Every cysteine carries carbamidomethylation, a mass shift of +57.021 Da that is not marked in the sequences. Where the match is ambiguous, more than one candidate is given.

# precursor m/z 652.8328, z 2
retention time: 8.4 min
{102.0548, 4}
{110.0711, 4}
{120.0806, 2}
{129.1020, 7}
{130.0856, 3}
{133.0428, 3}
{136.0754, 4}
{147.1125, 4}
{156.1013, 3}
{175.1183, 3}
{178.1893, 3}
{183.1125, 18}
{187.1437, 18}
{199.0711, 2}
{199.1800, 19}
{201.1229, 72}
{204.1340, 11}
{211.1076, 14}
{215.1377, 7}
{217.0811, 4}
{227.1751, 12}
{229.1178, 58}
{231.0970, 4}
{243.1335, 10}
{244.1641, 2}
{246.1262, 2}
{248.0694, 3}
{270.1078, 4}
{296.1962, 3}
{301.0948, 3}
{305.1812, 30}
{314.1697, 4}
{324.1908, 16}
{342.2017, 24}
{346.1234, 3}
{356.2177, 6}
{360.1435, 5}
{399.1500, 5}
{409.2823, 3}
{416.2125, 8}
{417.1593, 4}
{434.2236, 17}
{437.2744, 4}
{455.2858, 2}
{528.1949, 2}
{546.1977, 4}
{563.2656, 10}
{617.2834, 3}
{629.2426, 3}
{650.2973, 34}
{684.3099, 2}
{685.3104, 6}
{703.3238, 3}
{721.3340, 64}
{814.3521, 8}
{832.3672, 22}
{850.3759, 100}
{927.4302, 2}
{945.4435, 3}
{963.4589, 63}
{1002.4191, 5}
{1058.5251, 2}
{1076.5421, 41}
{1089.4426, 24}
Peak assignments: 850.3759 [y8] | 201.1229 [a2] | 721.3340 [y7] | 963.4589 [y9] | 229.1178 [b2] | 1076.5421 [y10] | 650.2973 [y6] | 305.1812 [y3] | 342.2017 [b3] | 832.3672 [y8-18] | 199.1800 [internal LL-28] | 434.2236 [y4] | 324.1908 [b3-18] | 211.1076 [b2-18] | 227.1751 [internal LL] | 204.1340 [y2] | 563.2656 [y5] | 243.1335 [internal LE] | 416.2125 [y4-18] | 129.1020 [y1-18] | 215.1377 [internal LE-28] | 356.2177 [internal LLE] | 231.0970 [internal ET] | 102.0548 [a1] | 314.1697 [internal LEA] | 147.1125 [y1] | 217.0811 [internal SE] | 417.1593 [internal EASE] | 437.2744 [b4-18] | 945.4435 [y9-18] | 346.1234 [internal SEE] | 130.0856 [y1-17] | 703.3238 [y7-18] | 1058.5251 [y10-18] | 199.0711 [internal SE-18] | 455.2858 [b4]
Matches: {"EVLLEASEETGK": "confident"}
Formula: C55H93N13O23
Calculated monoisotopic mass: 1303.6507 Da
Matched intensity: 82%
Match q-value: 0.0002
Neutral mass: 1303.651 Da
Residues whose order the peaks leave open: E1-V2

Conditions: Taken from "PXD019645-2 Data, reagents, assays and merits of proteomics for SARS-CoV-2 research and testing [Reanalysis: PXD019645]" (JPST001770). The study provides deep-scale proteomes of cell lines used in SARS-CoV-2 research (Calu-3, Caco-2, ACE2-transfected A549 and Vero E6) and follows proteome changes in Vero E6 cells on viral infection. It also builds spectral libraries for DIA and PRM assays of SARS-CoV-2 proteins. Peptides were generated by digestion with trypsin. Source instrument: Orbitrap Fusion Lumos.